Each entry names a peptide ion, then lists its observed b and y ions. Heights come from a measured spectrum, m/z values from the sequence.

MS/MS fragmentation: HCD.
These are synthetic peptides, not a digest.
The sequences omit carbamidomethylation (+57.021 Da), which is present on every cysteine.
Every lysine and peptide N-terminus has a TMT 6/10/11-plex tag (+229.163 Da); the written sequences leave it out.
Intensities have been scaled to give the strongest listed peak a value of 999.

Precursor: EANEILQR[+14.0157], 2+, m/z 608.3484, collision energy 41
189.135 629 y1
317.193 50 y2
359.213 250 b1
430.250 130 b2
543.361 120 y4
544.293 290 b3
672.404 20 y5
673.335 999 b4
786.419 430 b5
857.484 160 y7
899.504 120 b6
1027.562 30 b7

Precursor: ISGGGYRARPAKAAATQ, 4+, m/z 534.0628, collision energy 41
147.076 999 y1
248.124 444 y2
343.254 222 b1
383.223 222 b9+++
460.761 222 b7++
487.308 222 b3
544.329 333 b4
568.655 111 y15+++
597.666 333 y16+++
601.351 444 b5
605.697 222 b14+++
607.364 111 y10++
629.376 111 b15+++
658.375 222 b11++

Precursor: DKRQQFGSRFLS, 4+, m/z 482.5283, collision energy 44
106.050 300 y1
219.134 90 y2
286.857 200 b3+++
329.543 60 b4+++
345.197 999 b1
351.731 420 b2++
372.229 90 b5+++
429.782 390 b3++
440.259 170 b7+++
469.270 310 b8+++
493.811 350 b4++
522.303 160 y4
528.305 200 y11+++
557.840 30 b5++
609.336 130 y5
613.325 50 y10++
659.885 80 b7++
666.357 500 y6
703.401 190 b8++
813.425 180 y7
941.484 60 y8
1069.542 50 y9

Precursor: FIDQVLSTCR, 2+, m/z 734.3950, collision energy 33
175.119 330 y1
335.150 60 y2
377.239 579 b1
436.197 50 y3
490.323 260 b2
523.229 120 y4
605.350 999 b3
636.313 140 y5
733.408 400 b4
735.382 240 y6
832.477 400 b5
863.440 789 y7
945.561 260 b6
978.467 240 y8
1032.593 90 b7
1091.551 260 y9
1133.640 30 b8
1293.671 80 b9

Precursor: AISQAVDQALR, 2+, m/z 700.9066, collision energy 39
175.119 509 y1
288.203 60 y2
301.207 629 b1
359.240 60 y3
414.291 310 b2
487.299 999 y4
501.323 160 b3
602.326 60 y5
629.382 280 b4
700.419 569 b5
772.431 80 y7
799.488 140 b6
900.490 50 y8
914.514 310 b7
987.522 190 y9
1042.573 70 b8
1100.606 130 y10
1113.610 50 b9
1226.694 40 b10

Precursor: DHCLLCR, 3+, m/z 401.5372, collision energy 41
175.119 330 y1
241.632 130 b2++
321.647 20 b3++
335.150 190 y2
345.197 999 b1
448.234 300 y3
482.256 380 b2
561.318 160 y4
642.287 20 b3
721.348 70 y5

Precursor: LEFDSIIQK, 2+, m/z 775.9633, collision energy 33
343.254 460 b1
376.276 609 y1
472.297 599 b2
504.334 539 y2
617.418 470 y3
619.365 180 b3
730.502 110 y4
734.392 999 b4
817.534 789 y5
821.424 310 b5
932.561 190 y6
934.508 380 b6
1047.592 360 b7
1079.630 310 y7
1175.651 180 b8
1208.672 280 y8